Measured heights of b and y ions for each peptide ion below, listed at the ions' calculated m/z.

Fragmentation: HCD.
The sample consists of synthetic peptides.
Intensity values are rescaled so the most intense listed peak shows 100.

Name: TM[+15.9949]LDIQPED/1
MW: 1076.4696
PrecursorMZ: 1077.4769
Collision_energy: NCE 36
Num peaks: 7
134.045 2 y1
249.090 100 b2
263.087 5 y2
360.140 23 y3
362.174 21 b3
477.201 72 b4
590.285 5 b5

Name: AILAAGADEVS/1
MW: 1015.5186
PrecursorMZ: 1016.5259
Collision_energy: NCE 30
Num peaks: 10
185.128 46 b2
298.213 100 b3
369.250 82 b4
440.287 38 b5
497.308 77 b6
568.345 31 b7
648.284 11 y7
683.372 37 b8
812.415 44 b9
911.483 18 b10

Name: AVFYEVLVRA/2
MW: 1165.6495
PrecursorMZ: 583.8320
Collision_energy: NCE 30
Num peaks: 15
171.113 42 b2
246.156 15 y2
318.181 27 b3
345.224 21 y3
425.245 2 y7++
458.309 35 y4
481.245 4 b4
498.779 3 y8++
557.377 56 y5
610.287 5 b5
686.420 100 y6
709.356 2 b6
822.440 1 b7
849.483 81 y7
996.551 72 y8

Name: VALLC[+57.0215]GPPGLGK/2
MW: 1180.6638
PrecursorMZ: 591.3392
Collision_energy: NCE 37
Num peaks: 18
147.113 6 y1
171.113 95 b2
204.134 18 y2
284.197 67 b3
284.676 3 y6++
317.218 8 y3
374.240 6 y4
393.202 10 y8++
397.281 3 b4
449.744 3 y9++
471.293 33 y5
568.345 100 y6
625.367 94 y7
785.397 95 y8
808.439 1 b8
898.482 41 y9
1011.566 13 y10
1082.603 6 y11

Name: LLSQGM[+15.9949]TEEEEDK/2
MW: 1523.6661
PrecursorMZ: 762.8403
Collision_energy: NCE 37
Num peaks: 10
147.113 49 y1
227.175 100 b2
262.140 46 y2
391.182 21 y3
520.225 52 y4
649.268 61 y5
778.310 31 y6
879.358 63 y7
1083.415 79 y9
1298.505 24 y11

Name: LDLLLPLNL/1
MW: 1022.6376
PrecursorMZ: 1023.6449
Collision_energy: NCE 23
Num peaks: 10
246.145 4 y2
342.202 6 b3
455.286 21 b4
456.282 100 y4
568.370 18 b5
569.366 15 y5
665.423 4 b6
682.450 2 y6
778.507 5 b7
892.550 6 b8

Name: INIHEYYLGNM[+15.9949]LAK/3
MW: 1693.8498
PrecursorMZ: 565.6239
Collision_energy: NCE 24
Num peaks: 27
147.113 6 y1
218.150 6 y2
228.134 6 b2
296.660 2 y5++
325.171 8 y6++
331.234 3 y3
381.713 24 y7++
385.695 3 b6++
463.244 3 y8++
467.227 10 b7++
478.269 5 y4
523.769 3 b8++
592.312 11 y5
607.320 5 b5
609.297 2 y10++
649.334 100 y6
677.827 6 y11++
682.819 6 b11++
734.369 10 y12++
762.418 27 y7
770.383 17 b6
791.390 21 y13++
925.481 4 y8
933.446 41 b7
1046.531 2 b8
1088.544 1 y9
1217.587 1 y10

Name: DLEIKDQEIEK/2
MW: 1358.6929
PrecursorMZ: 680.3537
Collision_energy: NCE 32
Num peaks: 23
147.113 46 y1
229.118 100 b2
276.155 43 y2
358.161 100 b3
389.239 20 y3
421.716 2 b7++
445.235 13 y7++
471.245 12 b4
501.777 24 y8++
518.282 9 y4
566.298 13 y9++
599.340 3 b5
622.840 19 y10++
646.341 17 y5
714.367 13 b6
761.368 51 y6
842.425 7 b7
889.463 72 y7
971.468 28 b8
1002.547 41 y8
1084.552 8 b9
1131.589 22 y9
1213.595 5 b10

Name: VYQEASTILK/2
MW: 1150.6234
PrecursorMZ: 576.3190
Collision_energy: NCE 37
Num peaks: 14
147.113 58 y1
260.197 78 y2
263.139 43 b2
373.281 32 y3
391.198 12 b3
445.253 1 y8++
474.329 33 y4
520.240 2 b4
561.361 53 y5
591.277 2 b5
632.398 80 y6
761.440 100 y7
889.499 56 y8
1052.562 18 y9